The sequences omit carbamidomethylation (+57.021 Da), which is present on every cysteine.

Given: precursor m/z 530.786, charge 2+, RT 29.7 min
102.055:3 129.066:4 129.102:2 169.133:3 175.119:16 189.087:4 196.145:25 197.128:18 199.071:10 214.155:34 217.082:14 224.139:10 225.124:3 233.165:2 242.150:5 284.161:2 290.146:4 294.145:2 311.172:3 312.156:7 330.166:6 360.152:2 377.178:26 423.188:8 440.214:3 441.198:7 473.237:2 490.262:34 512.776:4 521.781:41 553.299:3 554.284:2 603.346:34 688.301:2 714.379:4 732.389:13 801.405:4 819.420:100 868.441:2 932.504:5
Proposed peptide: QISELLSDR 0.99
PTMs: none
Molecular formula: C44H77N13O17
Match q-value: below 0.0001
From protein: LTXXQ motif family protein (Fjoh_1915, A5FIM4)
Species: Flavobacterium johnsoniae
Neutral mass: 1059.557 Da
Ion assignments:
102.055 3 immonium E
129.066 4 n/a
129.102 2 n/a
169.133 3 n/a
175.119 16 y1
189.087 4 internal SE-CO
196.145 25 n/a
197.128 18 n/a
199.071 10 internal SE-H2O
214.155 34 a2
217.082 14 internal SE
224.139 10 b2-H2O
225.124 3 b2-NH3
233.165 2 n/a
242.150 5 b2
284.161 2 n/a
290.146 4 y2
294.145 2 n/a
311.172 3 b3-H2O
312.156 7 b3-NH3
330.166 6 internal ISE
360.152 2 y3-NH3
377.178 26 y3
423.188 8 n/a
440.214 3 b4-H2O
441.198 7 b4-NH3
473.237 2 y4-NH3
490.262 34 y4
512.776 4 n/a
521.781 41 precursor-H2O++
553.299 3 b5-H2O
554.284 2 b5-NH3
603.346 34 y5
688.301 2 n/a
714.379 4 y6-H2O
732.389 13 y6
801.405 4 y7-H2O
819.420 100 y7
868.441 2 b8-H2O
932.504 5 y8

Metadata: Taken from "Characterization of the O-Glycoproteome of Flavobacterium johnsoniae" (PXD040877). Sample species: Flavobacterium johnsoniae UW101. Experimental condition: strain: UW101; extract: SDS-PAGE gel bands, trypsin digest. The protease here was trypsin. Source instrument: Orbitrap Fusion Lumos.